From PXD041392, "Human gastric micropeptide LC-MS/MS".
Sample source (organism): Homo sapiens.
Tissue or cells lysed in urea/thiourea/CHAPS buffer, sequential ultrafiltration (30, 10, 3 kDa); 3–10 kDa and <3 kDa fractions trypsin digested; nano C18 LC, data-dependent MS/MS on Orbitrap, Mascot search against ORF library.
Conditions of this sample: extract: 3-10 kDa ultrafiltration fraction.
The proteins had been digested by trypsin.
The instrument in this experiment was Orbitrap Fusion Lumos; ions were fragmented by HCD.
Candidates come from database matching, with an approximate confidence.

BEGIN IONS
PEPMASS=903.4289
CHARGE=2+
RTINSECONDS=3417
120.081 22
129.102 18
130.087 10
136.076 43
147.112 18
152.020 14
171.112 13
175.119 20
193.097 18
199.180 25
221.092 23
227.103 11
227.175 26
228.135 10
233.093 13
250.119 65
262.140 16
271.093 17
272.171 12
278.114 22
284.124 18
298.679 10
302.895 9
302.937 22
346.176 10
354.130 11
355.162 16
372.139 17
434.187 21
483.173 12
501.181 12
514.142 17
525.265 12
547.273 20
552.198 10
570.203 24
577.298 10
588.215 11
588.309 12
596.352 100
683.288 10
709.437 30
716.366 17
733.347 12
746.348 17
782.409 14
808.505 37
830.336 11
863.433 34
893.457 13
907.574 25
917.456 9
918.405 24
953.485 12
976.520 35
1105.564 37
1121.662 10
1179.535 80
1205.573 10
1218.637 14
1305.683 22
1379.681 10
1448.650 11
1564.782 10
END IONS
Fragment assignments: imm F (120.081), y1 (175.119), b2 (271.093), b3-H2O (354.130), b3 (372.139), b4-H2O (483.173), b4 (501.181), b5-H2O (570.203), b5 (588.215), y5 (588.309), b6-H2O (683.288), y6 (716.366), b7 (830.336), y7 (863.433), y8 (976.520), y9 (1105.564), y10 (1218.637), y11 (1305.683)
Peptide call: [Delta:H(2)C(2)]-EDTESLEIFQNEVAR, 80%
Neutral mass: 1804.843 Da